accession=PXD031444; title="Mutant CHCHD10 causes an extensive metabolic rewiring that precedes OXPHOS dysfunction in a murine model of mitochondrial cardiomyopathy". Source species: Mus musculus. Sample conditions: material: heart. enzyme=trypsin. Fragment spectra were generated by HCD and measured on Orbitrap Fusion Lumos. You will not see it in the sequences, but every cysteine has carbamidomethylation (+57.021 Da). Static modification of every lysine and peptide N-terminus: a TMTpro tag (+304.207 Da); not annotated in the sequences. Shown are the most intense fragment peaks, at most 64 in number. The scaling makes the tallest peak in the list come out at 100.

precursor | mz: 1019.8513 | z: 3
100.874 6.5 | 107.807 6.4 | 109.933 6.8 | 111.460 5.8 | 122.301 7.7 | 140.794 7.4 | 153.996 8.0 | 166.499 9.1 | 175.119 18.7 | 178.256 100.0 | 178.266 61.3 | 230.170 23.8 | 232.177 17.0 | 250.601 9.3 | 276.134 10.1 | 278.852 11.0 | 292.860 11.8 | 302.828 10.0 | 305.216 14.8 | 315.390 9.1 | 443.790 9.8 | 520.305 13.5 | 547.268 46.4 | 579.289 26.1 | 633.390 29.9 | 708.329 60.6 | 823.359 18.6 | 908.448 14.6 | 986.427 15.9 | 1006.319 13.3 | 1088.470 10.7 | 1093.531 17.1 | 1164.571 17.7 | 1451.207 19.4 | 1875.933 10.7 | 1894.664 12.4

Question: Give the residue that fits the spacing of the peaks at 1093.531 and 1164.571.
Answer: A residue mass of 71.037, that of alanine (A), matches the observed gap of 71.040.

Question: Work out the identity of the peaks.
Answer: 175.119 y1; 579.289 y4; 708.329 y5; 823.359 y6; 986.427 y7; 520.305 b2; 633.390 b3; 908.448 b5; 1093.531 b7; 1164.571 b8; 305.216 whole tag

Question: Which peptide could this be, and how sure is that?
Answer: SQICDNAALYAQKYDEEFQR - 99%

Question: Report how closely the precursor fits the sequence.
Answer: Since the calculated m/z is 1019.8459, the error works out to +5.3 ppm.

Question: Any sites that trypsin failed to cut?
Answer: 1, located after K13.

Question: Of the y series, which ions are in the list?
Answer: y1, y4, y5, y6 and y7.

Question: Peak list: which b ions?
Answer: b2, b3, b5, b7 and b8.